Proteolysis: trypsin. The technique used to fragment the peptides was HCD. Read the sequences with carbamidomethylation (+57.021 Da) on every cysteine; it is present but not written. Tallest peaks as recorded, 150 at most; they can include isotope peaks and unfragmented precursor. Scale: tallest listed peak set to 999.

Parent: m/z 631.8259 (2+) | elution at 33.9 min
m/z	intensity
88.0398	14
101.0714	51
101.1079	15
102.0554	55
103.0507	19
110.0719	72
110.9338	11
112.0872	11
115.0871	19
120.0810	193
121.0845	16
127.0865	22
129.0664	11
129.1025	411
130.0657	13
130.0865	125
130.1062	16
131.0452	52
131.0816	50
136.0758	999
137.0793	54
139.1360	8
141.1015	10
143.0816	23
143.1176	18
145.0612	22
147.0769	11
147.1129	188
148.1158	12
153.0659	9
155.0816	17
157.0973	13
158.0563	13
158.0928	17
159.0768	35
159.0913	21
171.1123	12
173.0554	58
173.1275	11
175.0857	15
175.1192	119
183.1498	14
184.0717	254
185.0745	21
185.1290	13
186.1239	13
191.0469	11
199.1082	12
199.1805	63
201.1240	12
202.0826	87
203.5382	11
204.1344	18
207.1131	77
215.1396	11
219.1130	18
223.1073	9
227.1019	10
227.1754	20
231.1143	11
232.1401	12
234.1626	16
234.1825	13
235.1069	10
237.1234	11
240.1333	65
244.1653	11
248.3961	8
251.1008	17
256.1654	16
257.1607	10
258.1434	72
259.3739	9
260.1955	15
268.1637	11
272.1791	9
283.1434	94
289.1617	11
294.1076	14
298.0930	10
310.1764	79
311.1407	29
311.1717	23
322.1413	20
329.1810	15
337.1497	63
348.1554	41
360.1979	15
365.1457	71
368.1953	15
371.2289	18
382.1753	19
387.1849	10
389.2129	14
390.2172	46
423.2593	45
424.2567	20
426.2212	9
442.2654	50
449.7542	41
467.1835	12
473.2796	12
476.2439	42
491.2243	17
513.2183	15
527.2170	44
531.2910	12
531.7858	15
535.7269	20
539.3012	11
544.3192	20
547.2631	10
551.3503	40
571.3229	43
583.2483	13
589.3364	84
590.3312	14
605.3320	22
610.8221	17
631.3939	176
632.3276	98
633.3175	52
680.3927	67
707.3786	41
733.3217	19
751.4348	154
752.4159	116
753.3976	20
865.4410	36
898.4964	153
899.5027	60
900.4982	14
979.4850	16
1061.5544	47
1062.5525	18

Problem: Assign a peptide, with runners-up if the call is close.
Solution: (carb)-SAYFAEKLYK - very high

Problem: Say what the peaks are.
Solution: y1+ at 147.1129; y2+ at 310.1764; y3+ at 423.2593; y4+ at 551.3503; y5+ at 680.3927; y6+ at 751.4348; y7+ at 898.4964; y7++ at 449.7542; y8+ at 1061.5544; y8++ at 531.2910; b1+ at 131.0452; b2+ at 202.0826; b3+ at 365.1457; b5+ at 583.2483; y1-H2O+ at 129.1025; y1-NH3+ at 130.0865; b2-H2O+ at 184.0717; a1+ at 103.0507; a3+ at 337.1497; internal AY-CO at 207.1131; internal FA at 219.1130; internal AY at 235.1069; internal EK-H2O at 240.1333; internal EK at 258.1434; internal YF-CO at 283.1434; internal YF at 311.1407; internal AEK-H2O at 311.1717; internal AEK at 329.1810; internal FAE at 348.1554; internal EKL at 371.2289; internal AYF at 382.1753; internal AEKL at 442.2654; imm(K) at 101.1079; imm(E) at 102.0554; imm(F) at 120.0810; imm(Y) at 136.0758; imm(F) 13C at 121.0845; y1-H2O+ 13C at 130.1062; imm(Y) 13C at 137.0793; y1+ 13C at 148.1158; b2-H2O+ 13C at 185.0745; y7+ 13C at 899.5027; y7+ 13C2 at 900.4982; y8+ 13C at 1062.5525

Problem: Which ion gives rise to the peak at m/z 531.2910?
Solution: m/z 531.2910 is due to y8++, that is, the last 8 residues (YFAEKLYK), charge 2+.

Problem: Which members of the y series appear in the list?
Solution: y1, y2, y3, y4, y5, y6, y7 and y8.

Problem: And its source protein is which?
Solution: Annexin A4 (ANXA4, P09525), residues 247 to 256.